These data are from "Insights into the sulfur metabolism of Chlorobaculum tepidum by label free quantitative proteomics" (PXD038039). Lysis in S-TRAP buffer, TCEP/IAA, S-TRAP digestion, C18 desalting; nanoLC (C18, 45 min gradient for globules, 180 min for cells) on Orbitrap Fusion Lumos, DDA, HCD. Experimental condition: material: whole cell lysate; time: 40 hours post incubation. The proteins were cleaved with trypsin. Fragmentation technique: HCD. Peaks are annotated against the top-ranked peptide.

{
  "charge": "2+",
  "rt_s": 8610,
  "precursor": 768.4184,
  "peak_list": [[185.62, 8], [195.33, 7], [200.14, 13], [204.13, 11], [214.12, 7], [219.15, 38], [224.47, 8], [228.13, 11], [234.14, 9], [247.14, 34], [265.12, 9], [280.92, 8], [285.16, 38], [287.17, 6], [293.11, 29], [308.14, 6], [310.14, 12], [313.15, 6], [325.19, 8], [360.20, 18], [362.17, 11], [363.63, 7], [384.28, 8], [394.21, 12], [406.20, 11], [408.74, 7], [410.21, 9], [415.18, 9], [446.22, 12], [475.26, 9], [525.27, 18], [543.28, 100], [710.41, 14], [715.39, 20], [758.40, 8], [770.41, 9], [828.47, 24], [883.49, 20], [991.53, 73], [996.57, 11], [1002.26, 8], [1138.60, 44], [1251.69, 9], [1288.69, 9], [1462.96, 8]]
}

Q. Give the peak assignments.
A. b3 at 285.16 | y3 at 360.20 | y6 at 715.39 | y7 at 828.47 | y8 at 991.53 | y9 at 1138.60 | y10 at 1251.69

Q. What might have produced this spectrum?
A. AVNLFYLNQLGQR
Estimated confidence: high, 99%
Probably co-isolated: FVYEILNLPPDSK/2 at m/z 767.91, with y2 at 234.14 | b2 at 247.14 | b3 at 410.21 | y4 at 446.22 | y5 at 543.28 | y8 at 883.49 | y9 at 996.57 | y11 at 1288.69